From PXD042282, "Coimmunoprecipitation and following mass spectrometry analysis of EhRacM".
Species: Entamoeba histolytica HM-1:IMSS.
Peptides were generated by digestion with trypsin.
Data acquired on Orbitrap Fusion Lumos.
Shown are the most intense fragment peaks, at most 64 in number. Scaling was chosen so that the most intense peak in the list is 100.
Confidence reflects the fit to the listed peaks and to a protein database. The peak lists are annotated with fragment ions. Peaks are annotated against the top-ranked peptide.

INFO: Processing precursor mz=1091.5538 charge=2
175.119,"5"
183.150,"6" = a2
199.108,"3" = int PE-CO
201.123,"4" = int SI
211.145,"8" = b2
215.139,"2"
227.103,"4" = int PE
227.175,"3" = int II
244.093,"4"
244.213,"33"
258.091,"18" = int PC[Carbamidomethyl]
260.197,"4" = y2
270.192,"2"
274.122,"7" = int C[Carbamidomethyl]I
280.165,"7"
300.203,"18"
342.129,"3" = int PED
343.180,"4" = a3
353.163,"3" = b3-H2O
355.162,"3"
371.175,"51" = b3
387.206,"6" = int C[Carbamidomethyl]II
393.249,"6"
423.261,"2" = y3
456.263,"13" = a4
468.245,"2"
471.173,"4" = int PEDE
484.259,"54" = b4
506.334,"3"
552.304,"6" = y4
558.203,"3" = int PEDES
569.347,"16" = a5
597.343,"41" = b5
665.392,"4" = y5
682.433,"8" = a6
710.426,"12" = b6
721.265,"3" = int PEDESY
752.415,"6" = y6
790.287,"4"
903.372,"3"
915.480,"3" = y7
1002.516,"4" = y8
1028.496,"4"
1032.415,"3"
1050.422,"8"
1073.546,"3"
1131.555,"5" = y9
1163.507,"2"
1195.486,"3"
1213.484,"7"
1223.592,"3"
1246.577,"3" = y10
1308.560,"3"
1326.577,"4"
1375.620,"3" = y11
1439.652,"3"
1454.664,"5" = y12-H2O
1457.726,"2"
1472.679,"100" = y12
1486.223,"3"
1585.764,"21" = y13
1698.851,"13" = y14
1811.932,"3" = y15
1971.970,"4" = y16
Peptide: LPC[Carbamidomethyl]IIIPEDESYSIEYIK
Reliability: 99%
Modified residues: carbamidomethylation on C3 | Monoisotopic mass: 2181.0915 Da | Intensity explained: 77% | Cleavages seen: 15 of 17 | Taxon: Entamoeba histolytica | Neutral mass: 2181.093 Da | Residues the ladder does not order: L1-P2, I17-K18